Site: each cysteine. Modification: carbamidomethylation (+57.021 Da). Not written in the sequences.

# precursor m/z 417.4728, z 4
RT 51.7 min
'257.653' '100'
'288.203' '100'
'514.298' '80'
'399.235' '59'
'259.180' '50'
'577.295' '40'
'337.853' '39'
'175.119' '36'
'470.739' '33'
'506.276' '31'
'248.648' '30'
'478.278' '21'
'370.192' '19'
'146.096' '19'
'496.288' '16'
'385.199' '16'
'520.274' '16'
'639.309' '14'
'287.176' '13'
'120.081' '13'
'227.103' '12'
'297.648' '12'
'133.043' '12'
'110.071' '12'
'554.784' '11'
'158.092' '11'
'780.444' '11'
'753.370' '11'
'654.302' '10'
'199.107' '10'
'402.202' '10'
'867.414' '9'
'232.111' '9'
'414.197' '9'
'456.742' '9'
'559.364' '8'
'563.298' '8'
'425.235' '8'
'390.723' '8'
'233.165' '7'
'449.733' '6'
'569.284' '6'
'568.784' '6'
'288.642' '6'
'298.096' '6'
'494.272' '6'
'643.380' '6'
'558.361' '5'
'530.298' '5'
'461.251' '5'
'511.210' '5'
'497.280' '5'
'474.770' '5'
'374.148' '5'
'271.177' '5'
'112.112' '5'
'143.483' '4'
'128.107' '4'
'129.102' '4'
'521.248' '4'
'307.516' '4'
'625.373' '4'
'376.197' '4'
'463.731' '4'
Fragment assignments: 175.12 (y1) | 288.20 (y2) | 514.30 (y4) | 257.65 (y4^2) | 287.18 (b2) | 402.20 (b3) | 530.30 (b4) | 643.38 (b5) | 780.44 (b6) | 390.72 (b6^2) | 470.74 (b7^2) | 520.27 (b8^2) | 577.30 (b9^2) | 385.20 (b9^3) | 158.09 (y1-17) | 271.18 (y2-17) | 399.24 (y3-18) | 496.29 (y4-18) | 248.65 (y4-18^2) | 625.37 (b5-18) | 568.78 (b9-17^2) | 112.11 (a1) | 259.18 (a2) | 199.11 (internal-PE-28) | 227.10 (internal-PE) | 298.10 (internal-HC) | 374.15 (internal-CVN) | 494.27 (internal-DKIH) | 511.21 (internal-HCVN) | 110.07 (H immonium) | 120.08 (F immonium) | 133.04 (C(cam) immonium) | 569.28 (b9-17^2+i)
Putative IDs: {"[Delta:H(2)C(2)]-LFDKIHCVNPEIR": "85%"}
Mods: an acetaldehyde adduct on the N-terminus | Theoretical neutral mass: 1665.8661 Da | Cleavages seen: 10 of 12 | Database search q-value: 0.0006 | Source protein: Chromosome condensation protein dpy-27 (dpy-27, P48996)

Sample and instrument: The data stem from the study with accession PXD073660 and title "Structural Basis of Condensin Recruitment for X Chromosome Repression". Species of origin: Caenorhabditis elegans. Experimental condition: treatment: BS3 cross-linking; dose: 0.5 mM BS3; extract: in-gel trypsin digest of cross-linked bands. The proteins underwent trypsin digestion. Mass spectrometer: Orbitrap Ascend.